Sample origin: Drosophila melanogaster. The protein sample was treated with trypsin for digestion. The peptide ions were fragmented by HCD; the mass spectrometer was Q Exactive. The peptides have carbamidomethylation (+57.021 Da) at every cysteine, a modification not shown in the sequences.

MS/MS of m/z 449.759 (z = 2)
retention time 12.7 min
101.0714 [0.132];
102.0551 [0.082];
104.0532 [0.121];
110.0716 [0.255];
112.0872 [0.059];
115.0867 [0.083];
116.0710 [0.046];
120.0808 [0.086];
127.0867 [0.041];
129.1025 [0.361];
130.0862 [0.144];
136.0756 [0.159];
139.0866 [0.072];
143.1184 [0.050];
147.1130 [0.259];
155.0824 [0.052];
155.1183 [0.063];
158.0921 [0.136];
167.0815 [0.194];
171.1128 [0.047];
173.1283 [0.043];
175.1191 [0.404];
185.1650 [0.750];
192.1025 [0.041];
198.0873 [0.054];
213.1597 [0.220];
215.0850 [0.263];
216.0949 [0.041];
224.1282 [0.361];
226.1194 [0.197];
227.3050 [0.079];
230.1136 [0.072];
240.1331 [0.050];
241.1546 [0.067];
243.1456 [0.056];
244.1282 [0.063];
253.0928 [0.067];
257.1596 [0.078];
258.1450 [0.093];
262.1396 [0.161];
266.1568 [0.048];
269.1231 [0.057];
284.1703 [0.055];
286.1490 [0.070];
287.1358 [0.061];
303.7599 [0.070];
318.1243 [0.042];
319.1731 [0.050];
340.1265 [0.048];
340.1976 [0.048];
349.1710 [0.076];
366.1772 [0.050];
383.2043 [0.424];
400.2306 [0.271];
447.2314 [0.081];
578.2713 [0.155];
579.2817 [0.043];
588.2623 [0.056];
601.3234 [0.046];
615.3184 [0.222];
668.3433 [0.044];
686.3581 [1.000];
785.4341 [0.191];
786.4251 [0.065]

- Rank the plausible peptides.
  IVASQPQR
Estimated confidence: probable

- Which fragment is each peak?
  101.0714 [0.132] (imm(Q));
102.0551 [0.082] (n/a);
104.0532 [0.121] (n/a);
110.0716 [0.255] (n/a);
112.0872 [0.059] (imm(R-NH3));
115.0867 [0.083] (n/a);
116.0710 [0.046] (n/a);
120.0808 [0.086] (n/a);
127.0867 [0.041] (n/a);
129.1025 [0.361] (n/a);
130.0862 [0.144] (n/a);
136.0756 [0.159] (n/a);
139.0866 [0.072] (n/a);
143.1184 [0.050] (internal-VA-CO);
147.1130 [0.259] (n/a);
155.0824 [0.052] (n/a);
155.1183 [0.063] (n/a);
158.0921 [0.136] (y1-NH3);
167.0815 [0.194] (n/a);
171.1128 [0.047] (internal-VA);
173.1283 [0.043] (n/a);
175.1191 [0.404] (y1);
185.1650 [0.750] (a2);
192.1025 [0.041] (n/a);
198.0873 [0.054] (n/a);
213.1597 [0.220] (b2);
215.0850 [0.263] (n/a);
216.0949 [0.041] (n/a);
224.1282 [0.361] (n/a);
226.1194 [0.197] (internal-QP);
227.3050 [0.079] (n/a);
230.1136 [0.072] (n/a);
240.1331 [0.050] (internal-VAS-H2O);
241.1546 [0.067] (n/a);
243.1456 [0.056] (n/a);
244.1282 [0.063] (n/a);
253.0928 [0.067] (n/a);
257.1596 [0.078] (n/a);
258.1450 [0.093] (internal-VAS);
262.1396 [0.161] (n/a);
266.1568 [0.048] (n/a);
269.1231 [0.057] (internal-ASQ-H2O);
284.1703 [0.055] (n/a);
286.1490 [0.070] (y2-NH3);
287.1358 [0.061] (internal-ASQ);
303.7599 [0.070] (n/a);
318.1243 [0.042] (n/a);
319.1731 [0.050] (n/a);
340.1265 [0.048] (n/a);
340.1976 [0.048] (n/a);
349.1710 [0.076] (n/a);
366.1772 [0.050] (n/a);
383.2043 [0.424] (y3-NH3);
400.2306 [0.271] (y3);
447.2314 [0.081] (n/a);
578.2713 [0.155] (n/a);
579.2817 [0.043] (n/a);
588.2623 [0.056] (n/a);
601.3234 [0.046] (n/a);
615.3184 [0.222] (y5);
668.3433 [0.044] (y6-H2O);
686.3581 [1.000] (y6);
785.4341 [0.191] (y7);
786.4251 [0.065] (n/a)